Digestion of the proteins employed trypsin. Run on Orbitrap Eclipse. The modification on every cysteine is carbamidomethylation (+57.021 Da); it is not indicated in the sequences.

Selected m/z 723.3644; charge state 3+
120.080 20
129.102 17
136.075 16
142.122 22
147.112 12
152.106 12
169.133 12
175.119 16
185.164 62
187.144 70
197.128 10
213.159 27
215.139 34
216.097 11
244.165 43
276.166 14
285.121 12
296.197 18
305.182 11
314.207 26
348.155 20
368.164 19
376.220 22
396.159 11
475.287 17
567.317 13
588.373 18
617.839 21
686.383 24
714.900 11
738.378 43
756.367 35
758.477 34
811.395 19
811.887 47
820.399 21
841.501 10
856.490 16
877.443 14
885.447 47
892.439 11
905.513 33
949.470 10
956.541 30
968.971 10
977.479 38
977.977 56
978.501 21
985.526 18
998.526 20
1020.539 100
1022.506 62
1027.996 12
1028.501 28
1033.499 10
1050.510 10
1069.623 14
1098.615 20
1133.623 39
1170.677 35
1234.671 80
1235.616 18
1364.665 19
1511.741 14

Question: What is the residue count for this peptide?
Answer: The peptide is 19 residues long.

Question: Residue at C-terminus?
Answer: That is arginine (R).

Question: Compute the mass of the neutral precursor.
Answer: Evaluating 3 × (m/z − 1.00728) gives 2167.071 Da.

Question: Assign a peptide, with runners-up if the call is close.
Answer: LTGGSIQFENVHFGYLTER (99%)

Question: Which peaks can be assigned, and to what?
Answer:
y1: 175.119
y6: 738.378
y7: 885.447
y8: 1022.506
y10: 1235.616
y11: 1364.665
y12: 1511.741
y12²⁺: 756.367
y13²⁺: 820.399
y17²⁺: 977.479
y18²⁺: 1027.996
b2: 215.139
y13-H2O²⁺: 811.395
y13-NH3²⁺: 811.887
y17-NH3²⁺: 968.971
b2-H2O: 197.128
a2: 187.144
a3: 244.165
internal TGG: 216.097
internal FGY: 368.164
F immonium: 120.080
Y immonium: 136.075
y17²⁺ 13C: 977.977
y18²⁺ 13C: 1028.501
Probably mixed in: VITLDM(+15.99)GLLVAGTK (2+, m/z 723.92): y1 147.112, b2 213.159, y3 305.182, b3 314.207, y4 376.220, y5 475.287, y6 588.373, y8 758.477, y9 905.513, y10 1020.539, y11 1133.623, y12 1234.671